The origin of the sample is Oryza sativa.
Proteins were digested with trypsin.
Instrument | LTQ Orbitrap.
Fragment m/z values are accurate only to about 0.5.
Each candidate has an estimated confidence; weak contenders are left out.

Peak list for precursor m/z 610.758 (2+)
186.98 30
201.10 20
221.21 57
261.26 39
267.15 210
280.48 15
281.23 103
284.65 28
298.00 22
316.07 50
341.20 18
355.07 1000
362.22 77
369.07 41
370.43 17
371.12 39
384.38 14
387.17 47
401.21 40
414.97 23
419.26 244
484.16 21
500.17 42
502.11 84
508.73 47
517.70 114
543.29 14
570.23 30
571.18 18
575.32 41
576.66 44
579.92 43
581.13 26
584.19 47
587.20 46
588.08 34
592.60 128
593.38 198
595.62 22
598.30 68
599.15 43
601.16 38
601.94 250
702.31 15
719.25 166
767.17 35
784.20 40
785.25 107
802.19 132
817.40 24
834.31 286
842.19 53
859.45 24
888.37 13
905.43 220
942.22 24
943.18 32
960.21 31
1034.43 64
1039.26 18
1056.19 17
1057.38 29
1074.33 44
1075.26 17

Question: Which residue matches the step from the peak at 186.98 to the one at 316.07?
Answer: Spacing 129.09 -> glutamate (E), residue mass 129.04.

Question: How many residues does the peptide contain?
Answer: 11 residues.

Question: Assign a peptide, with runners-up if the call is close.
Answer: {"ADEADNWGTNK": "high, 99%"}

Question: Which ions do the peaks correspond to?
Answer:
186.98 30 [b_2]
201.10 20 [unknown]
221.21 57 [unknown]
261.26 39 [y_2]
267.15 210 [unknown]
280.48 15 [unknown]
281.23 103 [unknown]
284.65 28 [unknown]
298.00 22 [b_3-H2O]
316.07 50 [b_3]
341.20 18 [unknown]
355.07 1000 [unknown]
362.22 77 [y_3]
369.07 41 [b_4-H2O]
370.43 17 [unknown]
371.12 39 [unknown]
384.38 14 [unknown]
387.17 47 [b_4]
401.21 40 [y_4-H2O]
414.97 23 [unknown]
419.26 244 [y_4]
484.16 21 [b_5-H2O]
500.17 42 [unknown]
502.11 84 [b_5]
508.73 47 [unknown]
517.70 114 [y_9++]
543.29 14 [unknown]
570.23 30 [unknown]
571.18 18 [unknown]
575.32 41 [y_10++]
576.66 44 [unknown]
579.92 43 [unknown]
581.13 26 [unknown]
584.19 47 [unknown]
587.20 46 [y_5-H2O]
588.08 34 [unknown]
592.60 128 [unknown]
593.38 198 [unknown]
595.62 22 [unknown]
598.30 68 [b_6-H2O]
599.15 43 [unknown]
601.16 38 [unknown]
601.94 250 [p-H2O++]
702.31 15 [unknown]
719.25 166 [y_6]
767.17 35 [unknown]
784.20 40 [b_7-H2O]
785.25 107 [b_7-NH3]
802.19 132 [b_7]
817.40 24 [y_7-NH3]
834.31 286 [y_7]
842.19 53 [b_8-NH3]
859.45 24 [b_8]
888.37 13 [unknown]
905.43 220 [y_8]
942.22 24 [b_9-H2O]
943.18 32 [b_9-NH3]
960.21 31 [b_9]
1034.43 64 [y_9]
1039.26 18 [unknown]
1056.19 17 [unknown]
1057.38 29 [b_10-NH3]
1074.33 44 [b_10]
1075.26 17 [b_10 isotope]